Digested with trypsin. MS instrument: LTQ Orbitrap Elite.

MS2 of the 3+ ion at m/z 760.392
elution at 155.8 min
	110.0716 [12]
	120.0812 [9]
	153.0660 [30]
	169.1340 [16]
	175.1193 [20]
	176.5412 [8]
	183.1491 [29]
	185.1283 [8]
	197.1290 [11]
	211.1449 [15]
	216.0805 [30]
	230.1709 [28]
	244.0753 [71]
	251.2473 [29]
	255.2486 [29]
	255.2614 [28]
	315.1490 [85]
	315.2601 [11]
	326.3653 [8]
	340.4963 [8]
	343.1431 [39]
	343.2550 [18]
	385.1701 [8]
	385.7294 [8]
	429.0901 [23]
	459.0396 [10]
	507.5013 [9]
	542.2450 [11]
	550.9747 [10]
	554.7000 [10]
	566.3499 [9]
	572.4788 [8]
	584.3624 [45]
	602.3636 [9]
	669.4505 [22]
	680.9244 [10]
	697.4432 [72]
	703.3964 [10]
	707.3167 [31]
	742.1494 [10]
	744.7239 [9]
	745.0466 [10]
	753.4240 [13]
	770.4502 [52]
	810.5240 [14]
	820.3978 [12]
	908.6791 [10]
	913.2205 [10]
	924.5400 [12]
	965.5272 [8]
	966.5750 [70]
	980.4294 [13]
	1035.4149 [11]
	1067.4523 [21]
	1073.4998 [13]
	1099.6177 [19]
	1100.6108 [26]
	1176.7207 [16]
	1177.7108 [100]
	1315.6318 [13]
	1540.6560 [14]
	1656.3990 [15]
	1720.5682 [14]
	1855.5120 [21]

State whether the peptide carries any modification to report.
Yes; a TMT 6/10/11-plex tag on the N-terminus, carbamidomethylation on C12 and carbamidomethylation on C17.

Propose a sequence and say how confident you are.
#1 [TMT6plex]-IGPSILSSDLSC[Carbamidomethyl]LGSEC[Carbamidomethyl]VR, probability 0.99

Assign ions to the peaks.
175.1193: y1; 230.1709: cleaved tag; 315.2601: a1; 343.2550: b1; 566.3499: b4-H2O; 584.3624: b4; 669.4505: a5; 697.4432: b5; 707.3167: y6; 810.5240: b6; 820.3978: y7; 966.5750: b8-H2O; 980.4294: y8; 1067.4523: y9; 1099.6177: b9

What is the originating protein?
Ribulose-phosphate 3-epimerase (A0A3Q2DRM6), residues 31 to 49 (shared; other genes: 1).

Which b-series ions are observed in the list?
b1, b4, b5, b6 and b9.

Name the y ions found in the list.
y1, y6, y7, y8 and y9.